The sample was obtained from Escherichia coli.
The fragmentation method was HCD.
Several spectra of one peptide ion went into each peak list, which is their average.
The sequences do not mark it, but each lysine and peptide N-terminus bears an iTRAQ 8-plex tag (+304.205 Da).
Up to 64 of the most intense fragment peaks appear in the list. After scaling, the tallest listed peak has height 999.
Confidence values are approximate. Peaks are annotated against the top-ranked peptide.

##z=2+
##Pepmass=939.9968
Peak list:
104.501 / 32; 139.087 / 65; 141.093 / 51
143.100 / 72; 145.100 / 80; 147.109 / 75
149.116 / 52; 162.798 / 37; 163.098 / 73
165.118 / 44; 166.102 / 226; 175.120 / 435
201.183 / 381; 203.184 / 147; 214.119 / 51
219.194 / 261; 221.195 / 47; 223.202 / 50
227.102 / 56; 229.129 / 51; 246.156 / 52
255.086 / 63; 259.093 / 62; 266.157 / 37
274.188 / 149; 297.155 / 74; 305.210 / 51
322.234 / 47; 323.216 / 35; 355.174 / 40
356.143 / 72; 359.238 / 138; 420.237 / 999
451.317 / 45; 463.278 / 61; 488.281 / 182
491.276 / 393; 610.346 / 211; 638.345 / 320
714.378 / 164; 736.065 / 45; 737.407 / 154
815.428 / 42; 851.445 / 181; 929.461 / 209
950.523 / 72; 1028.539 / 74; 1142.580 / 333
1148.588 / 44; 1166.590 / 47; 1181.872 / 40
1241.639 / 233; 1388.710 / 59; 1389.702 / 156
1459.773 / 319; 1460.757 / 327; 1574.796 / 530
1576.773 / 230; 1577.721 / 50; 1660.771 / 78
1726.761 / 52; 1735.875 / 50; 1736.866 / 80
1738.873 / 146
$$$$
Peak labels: b1 = 420.237, y1 = 175.120, b2 = 491.276, y10 = 1142.580, y13 13C = 1460.757, b3 = 638.345, y13 = 1459.773, y11 = 1241.639, a3 = 610.346, y8 = 929.461, y4 = 488.281, b5 = 851.445, y6 = 714.378, b4 = 737.407, y3 = 359.238, y9 = 1028.539, internal PEE = 356.143, b6 = 950.523, internal EE = 259.093, a2 = 463.278, y12 = 1388.710, internal PE = 227.102, y2 = 246.156, y2-NH3 = 229.129, internal VN = 214.119, cleaved tag = 305.210, b8-NH3 = 1148.588, y7 = 815.428
Matches: {"DAFVNVNTPEELAR": "99%"}
Mods: only the fixed ones
Formula: C75[13C]7H131N22[15N]O27
Explained intensity: 59%
Bonds covered: 12 of 13
Source protein: Molybdenum cofactor guanylyltransferase (mobA, P32173)
Protein positions: 176-189
Protein's organism: Escherichia coli
Stretches of unproven order: P9-E10